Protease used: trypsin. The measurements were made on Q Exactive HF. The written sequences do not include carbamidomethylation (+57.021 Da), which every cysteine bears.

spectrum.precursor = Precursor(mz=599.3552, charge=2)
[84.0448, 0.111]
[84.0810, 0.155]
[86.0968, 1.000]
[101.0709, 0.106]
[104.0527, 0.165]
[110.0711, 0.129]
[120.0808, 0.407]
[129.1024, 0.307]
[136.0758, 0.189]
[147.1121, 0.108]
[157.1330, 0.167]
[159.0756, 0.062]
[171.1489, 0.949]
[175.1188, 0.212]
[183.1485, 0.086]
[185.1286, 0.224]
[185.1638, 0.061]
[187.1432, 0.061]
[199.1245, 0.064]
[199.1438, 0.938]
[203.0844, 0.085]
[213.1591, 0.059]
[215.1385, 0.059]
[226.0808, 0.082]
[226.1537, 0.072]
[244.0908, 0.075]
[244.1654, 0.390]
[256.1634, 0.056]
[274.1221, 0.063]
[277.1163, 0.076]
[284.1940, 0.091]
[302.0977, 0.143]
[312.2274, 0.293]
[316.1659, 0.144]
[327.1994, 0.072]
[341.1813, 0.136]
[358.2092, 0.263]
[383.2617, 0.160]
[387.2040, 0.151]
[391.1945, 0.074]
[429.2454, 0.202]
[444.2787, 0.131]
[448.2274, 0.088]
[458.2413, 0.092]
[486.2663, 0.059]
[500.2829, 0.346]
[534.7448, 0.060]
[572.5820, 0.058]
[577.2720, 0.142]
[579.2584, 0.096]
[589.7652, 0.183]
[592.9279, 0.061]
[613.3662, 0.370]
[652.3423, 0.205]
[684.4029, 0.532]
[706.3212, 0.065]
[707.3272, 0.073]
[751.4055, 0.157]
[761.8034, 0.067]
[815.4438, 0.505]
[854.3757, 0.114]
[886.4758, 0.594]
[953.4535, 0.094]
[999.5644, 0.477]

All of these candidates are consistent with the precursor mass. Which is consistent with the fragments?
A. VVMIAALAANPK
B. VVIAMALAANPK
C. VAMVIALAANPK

The answer is VVIAMALAANPK, option B.

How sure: 0.99
Peak identities: y1+ 147.1121, y2+ 244.1654, y3+ 358.2092, y4+ 429.2454, y5+ 500.2829, y6+ 613.3662, y7+ 684.4029, y8+ 815.4438, y9+ 886.4758, y10+ 999.5644, b2+ 199.1438, b3+ 312.2274, b4+ 383.2617, y1-H2O+ 129.1024, y2-H2O+ 226.1537, y3-NH3+ 341.1813, a2+ 171.1489, IA-CO internal 157.1330, IA internal 185.1286, VI-CO internal 185.1638, AM internal 203.0844, VI internal 213.1591, ALA internal 256.1634, AMA internal 274.1221, VIA internal 284.1940, IAM internal 316.1659, ALAA internal 327.1994, IAMA internal 387.2040, immonium K-NH3 84.0810, immonium L/I 86.0968, immonium M 104.0527